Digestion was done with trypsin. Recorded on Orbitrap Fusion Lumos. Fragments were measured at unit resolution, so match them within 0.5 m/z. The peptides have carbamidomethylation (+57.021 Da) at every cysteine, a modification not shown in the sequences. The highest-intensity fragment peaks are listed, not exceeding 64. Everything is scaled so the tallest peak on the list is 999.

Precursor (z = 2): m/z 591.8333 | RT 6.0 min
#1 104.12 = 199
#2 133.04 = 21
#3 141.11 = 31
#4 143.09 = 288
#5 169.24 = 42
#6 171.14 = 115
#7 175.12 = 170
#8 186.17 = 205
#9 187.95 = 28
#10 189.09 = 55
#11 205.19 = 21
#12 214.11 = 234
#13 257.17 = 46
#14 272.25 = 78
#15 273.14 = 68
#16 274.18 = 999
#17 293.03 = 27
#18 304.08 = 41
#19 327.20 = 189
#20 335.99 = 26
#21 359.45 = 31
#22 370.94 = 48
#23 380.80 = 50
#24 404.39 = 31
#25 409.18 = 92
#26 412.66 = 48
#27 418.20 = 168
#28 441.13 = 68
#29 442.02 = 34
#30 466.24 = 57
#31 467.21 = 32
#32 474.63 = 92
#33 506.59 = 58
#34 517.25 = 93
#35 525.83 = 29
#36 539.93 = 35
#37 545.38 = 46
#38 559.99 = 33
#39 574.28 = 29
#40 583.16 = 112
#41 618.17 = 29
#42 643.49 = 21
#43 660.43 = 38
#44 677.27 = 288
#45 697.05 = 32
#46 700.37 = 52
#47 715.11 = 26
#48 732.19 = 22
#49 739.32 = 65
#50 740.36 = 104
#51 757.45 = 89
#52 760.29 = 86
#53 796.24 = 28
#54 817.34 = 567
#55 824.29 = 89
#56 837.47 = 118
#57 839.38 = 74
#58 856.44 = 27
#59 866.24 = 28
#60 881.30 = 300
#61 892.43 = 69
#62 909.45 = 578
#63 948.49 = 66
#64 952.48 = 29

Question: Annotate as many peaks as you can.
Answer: y1 +R at 175.12, y2 +V at 274.18, y4 +RD at 545.38, y5 +D at 660.43, y6 +P at 757.45, y7 +V at 856.44, b2 +NV at 214.11, b3 +L at 327.20, b8 at 909.45, y2-NH3 at 257.17, y6-H2O at 739.32, y6-NH3 at 740.36, y7-NH3 at 839.38, y8-NH3 at 952.48, b4-NH3 at 409.18, b8-NH3 at 892.43, a2 at 186.17, prec-H2O²⁺ at 583.16

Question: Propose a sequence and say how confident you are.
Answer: NVLVPDRDVR [confident]

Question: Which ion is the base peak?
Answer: The annotation at m/z 274.18 is y2, which stands for the last 2 residues (VR), charge 1+.